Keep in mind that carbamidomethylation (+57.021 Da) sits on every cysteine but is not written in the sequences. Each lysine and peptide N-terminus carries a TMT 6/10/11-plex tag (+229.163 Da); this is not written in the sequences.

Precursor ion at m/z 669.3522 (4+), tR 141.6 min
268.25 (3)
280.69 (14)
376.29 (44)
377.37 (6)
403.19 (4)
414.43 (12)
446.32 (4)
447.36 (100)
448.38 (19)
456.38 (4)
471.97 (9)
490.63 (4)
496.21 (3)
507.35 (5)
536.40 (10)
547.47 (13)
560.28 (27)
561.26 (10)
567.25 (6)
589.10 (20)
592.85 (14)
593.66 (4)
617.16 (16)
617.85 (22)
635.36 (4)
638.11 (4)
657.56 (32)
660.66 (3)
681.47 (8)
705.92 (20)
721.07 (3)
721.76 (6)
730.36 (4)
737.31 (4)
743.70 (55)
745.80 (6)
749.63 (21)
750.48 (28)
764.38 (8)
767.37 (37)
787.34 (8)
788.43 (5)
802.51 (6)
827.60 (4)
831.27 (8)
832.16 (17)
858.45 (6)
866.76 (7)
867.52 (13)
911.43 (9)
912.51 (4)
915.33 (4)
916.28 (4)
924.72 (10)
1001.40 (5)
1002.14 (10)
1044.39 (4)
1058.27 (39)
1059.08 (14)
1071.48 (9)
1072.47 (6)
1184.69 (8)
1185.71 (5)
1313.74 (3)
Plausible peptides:
1. ELYEFCLEQGYADPGLIAK | 0.99
Modified residues: only the fixed ones
Theoretical neutral mass: 2673.3766 Da
Precursor error: +1.2 ppm
Backbone bonds with an ion: 16 of 18
Organism: Paratrimastix pyriformis
Order not fixed by the main ion series: E1-Y3
Fragment annotation: 376.29: y1, 447.36: y2, 560.28: y3, 280.69: y3²⁺, 730.36: y5, 827.60: y6, 414.43: y6²⁺, 471.97: y7²⁺, 507.35: y8²⁺, 589.10: y9²⁺, 617.85: y10²⁺, 681.47: y11²⁺, 802.51: y13²⁺, 635.36: b3, 764.38: b4, 911.43: b5, 1071.48: b6, 536.40: b6²⁺, 1184.69: b7, 592.85: b7²⁺, 1313.74: b8, 657.56: b8²⁺, 749.63: b10²⁺, 831.27: b11²⁺, 1001.40: b15²⁺, 1058.27: b16²⁺, 924.72: b13²⁺ or y7-H2O, 377.37: y1 13C, 448.38: y2 13C, 561.26: y3 13C, 912.51: b5 13C, 1072.47: b6 13C, 1185.71: b7 13C

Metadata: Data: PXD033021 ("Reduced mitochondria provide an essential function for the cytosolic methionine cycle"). Sample: Paratrimastix pyriformis. Peptides were produced with trypsin as the protease. The mass spectrometer used was Orbitrap Fusion, with CID as the fragmentation method. Low-resolution MS/MS; allow 0.5 m/z on fragment masses.